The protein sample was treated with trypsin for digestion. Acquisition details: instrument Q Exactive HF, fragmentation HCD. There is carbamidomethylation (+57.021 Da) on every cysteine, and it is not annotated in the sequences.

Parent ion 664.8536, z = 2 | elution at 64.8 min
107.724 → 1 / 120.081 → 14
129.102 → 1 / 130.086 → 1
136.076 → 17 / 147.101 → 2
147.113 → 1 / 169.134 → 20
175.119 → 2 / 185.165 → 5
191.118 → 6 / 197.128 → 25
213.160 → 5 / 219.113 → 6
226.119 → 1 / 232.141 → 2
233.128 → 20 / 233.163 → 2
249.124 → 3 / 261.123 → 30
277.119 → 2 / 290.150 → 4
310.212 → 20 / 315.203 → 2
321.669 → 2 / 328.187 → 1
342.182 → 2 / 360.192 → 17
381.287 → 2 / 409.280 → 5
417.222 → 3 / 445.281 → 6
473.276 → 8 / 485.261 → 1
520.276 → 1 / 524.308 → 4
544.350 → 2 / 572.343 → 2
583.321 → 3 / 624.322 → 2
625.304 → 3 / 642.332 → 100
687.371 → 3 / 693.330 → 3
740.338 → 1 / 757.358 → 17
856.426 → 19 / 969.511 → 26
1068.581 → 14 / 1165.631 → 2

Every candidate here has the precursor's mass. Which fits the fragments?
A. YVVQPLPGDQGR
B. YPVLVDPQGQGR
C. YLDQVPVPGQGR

The answer is B.

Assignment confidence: 99%
Annotation:
Y immonium 136.076
internal PV-CO 169.134
y1 175.119
internal VL-CO 185.165
internal PV 197.128
internal VL 213.160
internal PQ 226.119
y2 232.141
a2 233.128
b2 261.123
internal PVL 310.212
y6 2+ 321.669
internal LVD 328.187
b3-H2O 342.182
b3 360.192
internal PVLV 409.280
y4 417.222
a4 445.281
b4 473.276
y9 2+ 485.261
internal PVLVD 524.308
a5 544.350
b5 572.343
y11 2+ 583.321
y6-NH3 625.304
y6 642.332
b6 687.371
y7-NH3 740.338
y7 757.358
y8 856.426
b9 969.511
y10 1068.581
y11 1165.631